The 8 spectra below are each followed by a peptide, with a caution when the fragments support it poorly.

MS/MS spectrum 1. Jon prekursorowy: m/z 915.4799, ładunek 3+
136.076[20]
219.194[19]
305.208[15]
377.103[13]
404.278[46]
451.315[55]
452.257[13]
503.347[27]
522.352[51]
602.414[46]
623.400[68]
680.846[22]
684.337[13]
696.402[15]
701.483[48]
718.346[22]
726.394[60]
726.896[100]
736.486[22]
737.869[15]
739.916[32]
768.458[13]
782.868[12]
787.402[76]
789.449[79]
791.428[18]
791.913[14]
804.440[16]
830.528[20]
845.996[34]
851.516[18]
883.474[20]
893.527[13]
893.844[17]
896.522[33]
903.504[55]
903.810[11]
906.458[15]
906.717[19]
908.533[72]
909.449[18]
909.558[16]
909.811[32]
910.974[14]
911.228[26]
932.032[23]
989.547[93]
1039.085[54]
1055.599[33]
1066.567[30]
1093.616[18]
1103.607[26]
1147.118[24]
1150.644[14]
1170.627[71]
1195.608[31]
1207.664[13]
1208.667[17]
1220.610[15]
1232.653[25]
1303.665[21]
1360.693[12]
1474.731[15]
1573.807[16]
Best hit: [+304.2054]-VVVVEN[+0.9840]DDQGNVDFGDLTAK[+304.2054] as its M+1 isotope
How sure: 0.60
Lower-ranked matches: [+304.2054]-VVVVENDDQ[+0.9840]GNVDFGDLTAK[+304.2054] as its M+1 isotope (prob. 0.30)
Measured neutral mass: 2743.418 Da (M+1 peak)
Identified fragments under the best match: 404.278: b1, 451.315: y1, 503.347: b2, 522.352: y2, 602.414: b3, 623.400: y3, 701.483: b4, 736.486: y4, 830.528: b5, 851.516: y5, 908.533: y6, 1055.599: y7, 1170.627: y8, 1303.665: b9, 1360.693: b10, 1474.731: b11, 1573.807: b12

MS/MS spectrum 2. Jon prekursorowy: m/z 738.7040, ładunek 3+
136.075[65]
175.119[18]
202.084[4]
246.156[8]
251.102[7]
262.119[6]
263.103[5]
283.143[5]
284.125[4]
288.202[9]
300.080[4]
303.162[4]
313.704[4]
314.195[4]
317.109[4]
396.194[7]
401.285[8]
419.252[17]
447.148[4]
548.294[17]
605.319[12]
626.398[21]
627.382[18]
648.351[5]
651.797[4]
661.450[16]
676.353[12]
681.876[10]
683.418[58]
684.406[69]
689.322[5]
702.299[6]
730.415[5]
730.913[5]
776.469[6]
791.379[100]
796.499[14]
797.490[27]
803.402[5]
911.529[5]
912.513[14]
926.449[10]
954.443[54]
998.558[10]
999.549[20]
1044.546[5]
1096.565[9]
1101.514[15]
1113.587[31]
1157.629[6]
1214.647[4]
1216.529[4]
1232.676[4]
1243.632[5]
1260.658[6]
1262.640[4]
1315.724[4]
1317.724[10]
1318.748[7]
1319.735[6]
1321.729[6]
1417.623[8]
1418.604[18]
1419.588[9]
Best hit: [+304.2054]-NEGADYFNSDIGPQ[+0.9840]ILR
How sure: 0.85
Lower-ranked matches: [+304.2054]-NEGADYFN[+0.9840]SDIGPQILR (prob. 0.05)
Mods: an iTRAQ 8-plex tag on the N-terminus and deamidation on Q14
Measured neutral mass: 2213.090 Da
Identified fragments under the best match: 136.075: imm. Y, 175.119: y1, 202.084: int NS, 262.119: int FN, 284.125: int GPQ[+0.9840], 288.202: y2, 314.195: y5^2+, 317.109: int NSD, 401.285: y3, 419.252: b1, 548.294: b2, 605.319: b3, 627.382: y5, 676.353: b4, 684.406: y6, 791.379: b5, 797.490: y7, 912.513: y8, 926.449: a6, 954.443: b6, 999.549: y9, 1096.565: y10-17, 1101.514: b7, 1113.587: y10, 1243.632: y11-17, 1260.658: y11, 1417.623: b10

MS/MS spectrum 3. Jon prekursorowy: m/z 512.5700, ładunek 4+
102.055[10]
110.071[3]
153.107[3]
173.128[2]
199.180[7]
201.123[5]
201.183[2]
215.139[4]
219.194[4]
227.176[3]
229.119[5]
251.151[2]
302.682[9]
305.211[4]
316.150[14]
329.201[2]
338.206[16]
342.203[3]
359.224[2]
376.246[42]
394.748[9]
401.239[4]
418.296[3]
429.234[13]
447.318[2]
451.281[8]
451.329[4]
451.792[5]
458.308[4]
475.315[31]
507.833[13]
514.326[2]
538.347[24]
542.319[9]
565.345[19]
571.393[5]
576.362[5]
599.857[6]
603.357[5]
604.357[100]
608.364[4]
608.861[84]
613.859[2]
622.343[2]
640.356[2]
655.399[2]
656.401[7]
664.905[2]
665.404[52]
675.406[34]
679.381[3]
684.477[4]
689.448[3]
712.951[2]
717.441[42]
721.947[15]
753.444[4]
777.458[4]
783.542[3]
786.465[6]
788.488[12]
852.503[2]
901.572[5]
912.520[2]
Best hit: [+304.2054]-AVEILSDILLHSK[+304.2054] as its M+1 isotope
How sure: 0.99
Mods: an iTRAQ 8-plex tag on the N-terminus and an iTRAQ 8-plex tag on K13
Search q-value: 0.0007
Measured neutral mass: 2046.251 Da (M+1 peak)
Identified fragments: 102.055: imm. E, 110.071: imm. H, 173.128: int LS-28, 199.180: int IL-28, 201.123: int LS, 227.176: int IL, 229.119: int VE, 251.151: int LH, 305.211: intact tag, 316.150: int LSD, 329.201: y3-18^2+, 338.206: y3^2+, 342.203: int VEI, 376.246: b1, 394.748: y4^2+, 429.234: int ILSD, 447.318: a2, 475.315: b2, 507.833: y6^2+, 538.347: y2, 565.345: y7^2+, 576.362: a3, 599.857: y8-18^2+, 604.357: b3, 608.861: y8^2+, 656.401: y9-18^2+, 665.404: y9^2+, 675.406: y3, 689.448: a4, 717.441: b4, 721.947: y10^2+, 777.458: y11-18^2+, 786.465: y11^2+, 788.488: y4, 901.572: y5

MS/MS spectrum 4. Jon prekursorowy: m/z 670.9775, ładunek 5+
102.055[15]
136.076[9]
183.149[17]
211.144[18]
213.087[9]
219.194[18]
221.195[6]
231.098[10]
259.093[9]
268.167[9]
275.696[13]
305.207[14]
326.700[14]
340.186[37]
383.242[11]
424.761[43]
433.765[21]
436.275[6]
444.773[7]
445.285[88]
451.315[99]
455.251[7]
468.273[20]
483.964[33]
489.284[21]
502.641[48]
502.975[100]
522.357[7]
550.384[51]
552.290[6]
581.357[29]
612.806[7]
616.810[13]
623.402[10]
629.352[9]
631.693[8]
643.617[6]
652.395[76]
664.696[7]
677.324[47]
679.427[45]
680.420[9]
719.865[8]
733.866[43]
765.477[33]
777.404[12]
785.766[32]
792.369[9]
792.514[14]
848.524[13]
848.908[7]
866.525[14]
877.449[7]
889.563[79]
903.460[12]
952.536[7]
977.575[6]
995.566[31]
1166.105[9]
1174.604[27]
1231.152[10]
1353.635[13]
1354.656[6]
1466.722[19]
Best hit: [+304.2054]-YLALTEPDTYK[+304.2054]GEEEIPLQ[+0.9840]VK[+304.2054] as its M+1 isotope
How sure: 0.90
Mods: an iTRAQ 8-plex tag on the N-terminus, an iTRAQ 8-plex tag on K11, deamidation on Q19 and an iTRAQ 8-plex tag on K21
Measured neutral mass: 3349.851 Da (M+1 peak)
Identified fragments: 102.055: imm. E, 136.076: imm. Y, 183.149: int IP-28, 211.144: int IP, 213.087: int PD, 231.098: int TE, 259.093: int EE, 275.696: y2^2+, 340.186: int EIP, 445.285: y5^2+, 451.315: y1, 468.273: b1, 550.384: y2, 581.357: b2, 652.395: b3, 679.427: y3, 765.477: b4, 785.766: y15^3+, 792.514: y4, 866.525: b5, 889.563: y5, 952.536: b11^2+, 995.566: b6, 1174.604: b15^2+, 1231.152: b16^2+

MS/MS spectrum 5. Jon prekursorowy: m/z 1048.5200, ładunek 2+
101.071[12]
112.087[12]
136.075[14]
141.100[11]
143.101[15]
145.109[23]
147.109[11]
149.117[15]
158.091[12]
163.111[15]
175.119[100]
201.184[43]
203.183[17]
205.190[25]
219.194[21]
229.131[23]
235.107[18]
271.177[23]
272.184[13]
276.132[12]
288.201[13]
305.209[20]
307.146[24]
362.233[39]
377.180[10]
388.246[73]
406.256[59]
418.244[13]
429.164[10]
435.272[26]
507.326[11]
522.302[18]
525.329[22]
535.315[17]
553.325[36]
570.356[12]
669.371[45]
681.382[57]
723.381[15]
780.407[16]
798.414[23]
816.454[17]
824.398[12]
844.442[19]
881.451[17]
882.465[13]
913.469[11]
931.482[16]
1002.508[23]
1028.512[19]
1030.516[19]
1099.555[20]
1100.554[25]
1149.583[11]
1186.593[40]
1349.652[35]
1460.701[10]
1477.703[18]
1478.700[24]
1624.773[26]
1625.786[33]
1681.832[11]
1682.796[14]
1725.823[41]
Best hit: [+304.2054]-TFQYSAFM[+15.9949]EFSFLR as its M+2 isotope
How sure: 0.99
Mods: an iTRAQ 8-plex tag on the N-terminus and oxidation on M8
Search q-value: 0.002
Measured neutral mass: 2095.025 Da (M+2 peak)
Identified fragments: 101.071: imm. Q, 112.087: imm. R-17, 136.075: imm. Y, 158.091: y1-17, 175.119: y1, 271.177: y2-17, 288.201: y2, 305.209: intact tag, 406.256: b1, 418.244: y3-17, 435.272: y3, 522.302: y4, 525.329: a2, 535.315: b2-18, 553.325: b2, 669.371: y5, 681.382: b3, 780.407: y6-18, 798.414: y6, 816.454: a4, 844.442: b4, 881.451: y7-64, 913.469: b5-18, 931.482: b5, 1002.508: b6, 1028.512: y8-64, 1099.555: y9-64, 1100.554: y9-64 isotope, 1149.583: b7, 1349.652: y11-64, 1477.703: y12-64, 1478.700: y12-64 isotope, 1624.773: y13-64, 1625.786: y13-64 isotope

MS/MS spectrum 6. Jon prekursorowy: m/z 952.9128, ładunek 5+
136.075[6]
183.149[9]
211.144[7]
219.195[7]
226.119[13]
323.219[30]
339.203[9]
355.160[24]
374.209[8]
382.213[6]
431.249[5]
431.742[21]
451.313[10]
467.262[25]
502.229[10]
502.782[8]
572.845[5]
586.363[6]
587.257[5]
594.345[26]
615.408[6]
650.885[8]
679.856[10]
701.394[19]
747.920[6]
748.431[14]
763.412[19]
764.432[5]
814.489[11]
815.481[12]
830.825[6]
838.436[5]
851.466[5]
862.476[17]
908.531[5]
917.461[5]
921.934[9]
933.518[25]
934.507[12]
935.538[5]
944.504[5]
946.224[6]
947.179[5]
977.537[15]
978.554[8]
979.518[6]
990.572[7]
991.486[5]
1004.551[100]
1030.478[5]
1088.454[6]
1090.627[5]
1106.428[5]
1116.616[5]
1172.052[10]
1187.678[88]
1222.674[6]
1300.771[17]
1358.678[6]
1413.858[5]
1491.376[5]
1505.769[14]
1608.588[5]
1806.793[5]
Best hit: [+304.2054]-TELDVAAPQEFPNDM[+15.9949]IFEQDPIQIVNAILPLYLN[+0.9840]GQILR as its M+1 isotope
How sure: 0.90
Mods: an iTRAQ 8-plex tag on the N-terminus, oxidation on M15 and deamidation on N34
Measured neutral mass: 4759.528 Da (M+1 peak)
Identified fragments: 136.075: imm. Y, 183.149: int PI-28, 211.144: int PI, 226.119: int PQ, 339.203: int PIQ, 355.160: int PQE, 374.209: int PLY, 502.229: int PQEF, 586.363: y5, 594.345: y10^2+, 650.885: y11^2+, 701.394: y6, 763.412: b4, 814.489: y7, 862.476: b5, 933.518: b6, 977.537: y8, 1004.551: b7, 1090.627: y9, 1187.678: y10, 1300.771: y11, 1413.858: y12, 1505.769: b11

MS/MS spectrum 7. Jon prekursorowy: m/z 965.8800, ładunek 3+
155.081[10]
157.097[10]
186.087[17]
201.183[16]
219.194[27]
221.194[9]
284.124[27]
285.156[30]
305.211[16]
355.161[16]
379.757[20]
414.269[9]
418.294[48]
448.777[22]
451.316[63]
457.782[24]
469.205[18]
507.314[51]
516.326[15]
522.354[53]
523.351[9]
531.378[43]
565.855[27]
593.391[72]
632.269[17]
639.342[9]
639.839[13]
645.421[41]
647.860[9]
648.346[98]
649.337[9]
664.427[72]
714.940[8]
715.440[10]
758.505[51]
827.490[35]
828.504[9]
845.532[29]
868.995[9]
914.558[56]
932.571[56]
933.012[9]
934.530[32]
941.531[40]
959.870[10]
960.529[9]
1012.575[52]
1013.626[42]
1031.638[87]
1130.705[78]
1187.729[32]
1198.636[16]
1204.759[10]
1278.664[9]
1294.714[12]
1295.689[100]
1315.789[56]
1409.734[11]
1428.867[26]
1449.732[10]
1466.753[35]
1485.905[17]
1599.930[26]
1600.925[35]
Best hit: [+304.2054]-IINISSVVGQIGNPGQ[+0.9840]ANYAAAK[+304.2054] as its M+1 isotope
How sure: 0.85
Mods: an iTRAQ 8-plex tag on the N-terminus, deamidation on Q16 and an iTRAQ 8-plex tag on K23
Measured neutral mass: 2894.618 Da (M+1 peak)
Identified fragments: 155.081: int PG, 157.097: int VG, 186.087: int GQ, 284.124: int PGQ[+0.9840], 285.156: int VGQ, 305.211: intact tag, 355.161: int PGQ[+0.9840]A, 418.294: b1, 451.316: y1, 469.205: int PGQ[+0.9840]AN, 522.354: y2, 531.378: b2, 593.391: y3, 632.269: int PGQ[+0.9840]ANY, 639.839: y10-17^2+, 645.421: b3, 648.346: y10^2+, 664.427: y4, 758.505: b4, 827.490: y5, 828.504: b5-17, 845.532: b5, 914.558: b6-18, 932.571: b6, 941.531: y6, 959.870: prec-17^3+, 1012.575: y7, 1013.626: b7-18, 1031.638: b7, 1130.705: b8, 1187.729: b9, 1198.636: y9, 1278.664: y10-17, 1295.689: y10, 1315.789: b10, 1409.734: y11, 1428.867: b11, 1449.732: y12-17, 1466.753: y12, 1485.905: b12, 1599.930: b13, 1600.925: b13 isotope

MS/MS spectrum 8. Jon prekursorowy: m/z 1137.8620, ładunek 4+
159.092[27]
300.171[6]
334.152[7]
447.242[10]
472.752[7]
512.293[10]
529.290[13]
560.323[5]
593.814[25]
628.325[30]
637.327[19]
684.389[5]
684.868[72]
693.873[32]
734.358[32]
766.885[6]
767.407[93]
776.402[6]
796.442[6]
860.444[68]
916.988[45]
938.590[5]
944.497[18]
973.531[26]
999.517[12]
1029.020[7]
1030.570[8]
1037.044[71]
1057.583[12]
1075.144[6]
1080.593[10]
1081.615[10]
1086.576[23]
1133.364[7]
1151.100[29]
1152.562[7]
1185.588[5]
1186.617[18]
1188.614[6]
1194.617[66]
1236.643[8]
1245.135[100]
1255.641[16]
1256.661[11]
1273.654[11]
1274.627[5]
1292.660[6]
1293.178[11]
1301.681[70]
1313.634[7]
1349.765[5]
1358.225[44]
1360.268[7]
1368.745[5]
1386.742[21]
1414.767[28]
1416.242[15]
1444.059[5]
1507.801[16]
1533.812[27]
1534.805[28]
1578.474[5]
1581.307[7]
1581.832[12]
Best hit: [+304.2054]-AGDGEPLLESLFWLLLTSEVPTK[+304.2054]EQADSLTADLHSR as its M+1 isotope
How sure: 0.99
Mods: an iTRAQ 8-plex tag on the N-terminus and an iTRAQ 8-plex tag on K23
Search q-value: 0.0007
Measured neutral mass: 4547.419 Da (M+1 peak)
Identified fragments: 159.092: imm. W, 300.171: int WL, 334.152: int FW, 512.293: y4, 560.323: int LFWL, 734.358: b5, 944.497: b7, 999.517: y9, 1037.044: y16^2+, 1057.583: b8, 1086.576: y17^2+, 1133.364: prec-17^4+, 1151.100: y18^2+, 1185.588: y11, 1186.617: b9, 1194.617: y19^2+, 1236.643: y20-17^2+, 1245.135: y20^2+, 1255.641: b10-18, 1273.654: b10, 1292.660: y21-18^2+, 1293.178: y21-17^2+, 1301.681: y21^2+, 1313.634: y12, 1358.225: y22^2+, 1368.745: b11-18, 1386.742: b11, 1414.767: y23^2+, 1507.801: y24^2+, 1533.812: b12, 1534.805: b12 isotope

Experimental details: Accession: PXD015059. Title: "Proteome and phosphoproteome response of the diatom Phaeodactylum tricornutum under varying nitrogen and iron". Sample: Phaeodactylum tricornutum. Protease for the digest: trypsin. Acquired on LTQ Orbitrap Velos.